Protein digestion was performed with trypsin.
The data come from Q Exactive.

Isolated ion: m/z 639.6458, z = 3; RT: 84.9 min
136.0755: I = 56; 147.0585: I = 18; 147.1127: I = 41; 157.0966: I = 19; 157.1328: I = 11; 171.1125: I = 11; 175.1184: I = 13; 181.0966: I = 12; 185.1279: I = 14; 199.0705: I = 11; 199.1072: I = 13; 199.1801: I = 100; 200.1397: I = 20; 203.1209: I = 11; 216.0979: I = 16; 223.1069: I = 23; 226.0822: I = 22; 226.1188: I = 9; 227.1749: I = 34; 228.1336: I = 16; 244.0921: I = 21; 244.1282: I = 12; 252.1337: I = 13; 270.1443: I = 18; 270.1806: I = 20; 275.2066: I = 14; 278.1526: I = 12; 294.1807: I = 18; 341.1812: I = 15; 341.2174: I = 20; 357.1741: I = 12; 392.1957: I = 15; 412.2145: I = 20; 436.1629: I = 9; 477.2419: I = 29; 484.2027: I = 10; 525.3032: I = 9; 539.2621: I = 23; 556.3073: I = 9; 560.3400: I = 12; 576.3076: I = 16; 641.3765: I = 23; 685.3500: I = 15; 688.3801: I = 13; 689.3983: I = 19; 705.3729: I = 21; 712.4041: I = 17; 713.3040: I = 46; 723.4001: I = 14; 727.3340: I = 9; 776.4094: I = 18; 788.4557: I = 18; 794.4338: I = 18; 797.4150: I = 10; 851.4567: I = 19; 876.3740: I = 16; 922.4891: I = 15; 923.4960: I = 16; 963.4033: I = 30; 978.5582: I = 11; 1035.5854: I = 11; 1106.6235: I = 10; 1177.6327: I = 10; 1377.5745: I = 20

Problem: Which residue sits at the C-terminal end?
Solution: Lysine, i.e. K.

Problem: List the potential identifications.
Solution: GVIAAKN(+0.98)GLESYC(+71.04)FNMK (probable)

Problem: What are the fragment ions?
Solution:
136.08 immonium Y
147.11 y(1)
157.10 b(2)
270.18 b(3)
278.15 y(2)
341.22 b(4)
392.20 y(3)
436.16 int. C(+71.04)FN
539.26 y(4)
712.40 b(8)
713.30 y(5)
876.37 y(6)
963.40 y(7)
1377.57 y(11)

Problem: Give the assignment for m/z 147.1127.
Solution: The peak at m/z 147.1127 is the ion y(1), which here means the last residue (K), charge 1+.

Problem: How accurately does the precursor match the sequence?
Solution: From the calculated m/z, 639.6463, an error of -0.9 ppm follows.